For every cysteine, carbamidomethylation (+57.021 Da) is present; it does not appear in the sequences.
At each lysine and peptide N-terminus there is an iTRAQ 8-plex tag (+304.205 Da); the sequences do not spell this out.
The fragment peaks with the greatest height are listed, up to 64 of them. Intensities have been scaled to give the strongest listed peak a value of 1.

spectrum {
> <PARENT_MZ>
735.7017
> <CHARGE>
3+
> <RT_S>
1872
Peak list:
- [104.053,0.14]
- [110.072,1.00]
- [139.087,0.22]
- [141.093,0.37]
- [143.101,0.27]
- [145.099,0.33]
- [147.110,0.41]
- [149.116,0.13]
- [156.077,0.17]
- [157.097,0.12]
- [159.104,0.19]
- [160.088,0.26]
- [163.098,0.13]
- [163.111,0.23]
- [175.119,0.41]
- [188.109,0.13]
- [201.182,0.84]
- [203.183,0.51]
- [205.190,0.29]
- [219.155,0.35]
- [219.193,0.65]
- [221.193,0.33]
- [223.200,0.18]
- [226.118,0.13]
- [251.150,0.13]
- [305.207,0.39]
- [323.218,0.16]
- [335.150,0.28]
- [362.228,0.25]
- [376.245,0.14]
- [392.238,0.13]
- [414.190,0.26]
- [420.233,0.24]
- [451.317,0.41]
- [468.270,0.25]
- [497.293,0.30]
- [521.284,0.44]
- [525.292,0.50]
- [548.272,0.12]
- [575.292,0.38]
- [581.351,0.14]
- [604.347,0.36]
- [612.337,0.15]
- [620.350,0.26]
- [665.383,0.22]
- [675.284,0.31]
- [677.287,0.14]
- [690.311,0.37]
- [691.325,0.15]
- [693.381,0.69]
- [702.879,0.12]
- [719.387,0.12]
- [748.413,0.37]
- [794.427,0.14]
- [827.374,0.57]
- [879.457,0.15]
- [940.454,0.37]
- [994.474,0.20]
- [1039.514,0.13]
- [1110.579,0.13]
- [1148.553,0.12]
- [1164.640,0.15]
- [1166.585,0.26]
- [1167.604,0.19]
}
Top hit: SEVQMDTAVIHDNTQGR
Est. probability: 99%
PTMs: only the fixed ones
Explained intensity: 32%
Cleavages seen: 13 of 16
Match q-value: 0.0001
Protein match: Putative basement membrane-specific heparan sulfate proteoglycan core protein-like (C7M84_024879, A0A423TZT5)
Residues: 74-90
Taxon: Penaeus vannamei
Termini: one end was not made by the enzyme
Peak labels:
* 104.053 = imm. M
* 110.072 = imm. H
* 175.119 = y1
* 392.238 = b1
* 414.190 = y7^2
* 521.284 = b2
* 575.292 = y5
* 620.350 = b3
* 690.311 = y6
* 748.413 = b4
* 827.374 = y7
* 879.457 = b5
* 940.454 = y8
* 994.474 = b6
* 1039.514 = y9
* 1110.579 = y10
* 1148.553 = b8-H2O
* 1166.585 = b8

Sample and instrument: Sample: Penaeus vannamei. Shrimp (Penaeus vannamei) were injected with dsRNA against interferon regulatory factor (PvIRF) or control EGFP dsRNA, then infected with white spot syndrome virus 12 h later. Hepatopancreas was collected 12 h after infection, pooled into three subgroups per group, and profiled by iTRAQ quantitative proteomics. Sample details: material: hepatopancreas; treatment: white spot syndrome virus infection; time: 12 h post infection. The proteins were cleaved with trypsin. Instrument for these spectra: Q Exactive HF.